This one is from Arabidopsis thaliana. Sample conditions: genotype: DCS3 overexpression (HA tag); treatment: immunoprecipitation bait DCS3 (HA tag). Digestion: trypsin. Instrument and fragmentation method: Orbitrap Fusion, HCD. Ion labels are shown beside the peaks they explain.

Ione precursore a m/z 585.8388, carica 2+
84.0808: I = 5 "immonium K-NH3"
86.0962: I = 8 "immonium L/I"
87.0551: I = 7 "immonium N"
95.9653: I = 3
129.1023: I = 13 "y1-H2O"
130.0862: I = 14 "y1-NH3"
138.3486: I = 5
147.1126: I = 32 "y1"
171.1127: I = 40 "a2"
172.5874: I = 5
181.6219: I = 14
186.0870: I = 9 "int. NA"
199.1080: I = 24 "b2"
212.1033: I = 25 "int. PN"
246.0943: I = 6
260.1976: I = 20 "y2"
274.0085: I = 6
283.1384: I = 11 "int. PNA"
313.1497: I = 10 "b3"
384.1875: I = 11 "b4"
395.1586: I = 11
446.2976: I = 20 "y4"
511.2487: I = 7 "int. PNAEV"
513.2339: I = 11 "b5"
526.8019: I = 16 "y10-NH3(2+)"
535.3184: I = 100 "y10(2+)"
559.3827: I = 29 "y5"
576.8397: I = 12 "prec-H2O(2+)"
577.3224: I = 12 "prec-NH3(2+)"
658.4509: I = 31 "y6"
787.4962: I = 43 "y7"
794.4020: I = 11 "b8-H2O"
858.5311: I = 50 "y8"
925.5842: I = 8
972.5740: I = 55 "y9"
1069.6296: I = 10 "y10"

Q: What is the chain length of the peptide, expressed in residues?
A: It contains 11 residues.

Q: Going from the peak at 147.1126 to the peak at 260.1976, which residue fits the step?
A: The step is 113.0850; leucine or isoleucine (L/I) has residue mass 113.0841 and matches it.

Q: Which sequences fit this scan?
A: TPNAEVLSVLK
Conf.: 99%

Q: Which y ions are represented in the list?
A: y1, y2, y4, y5, y6, y7, y8, y9 and y10.

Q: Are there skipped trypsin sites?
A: No missed cleavages.

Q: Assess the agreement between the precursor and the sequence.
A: Calc. m/z 585.8401, error -2.2 ppm.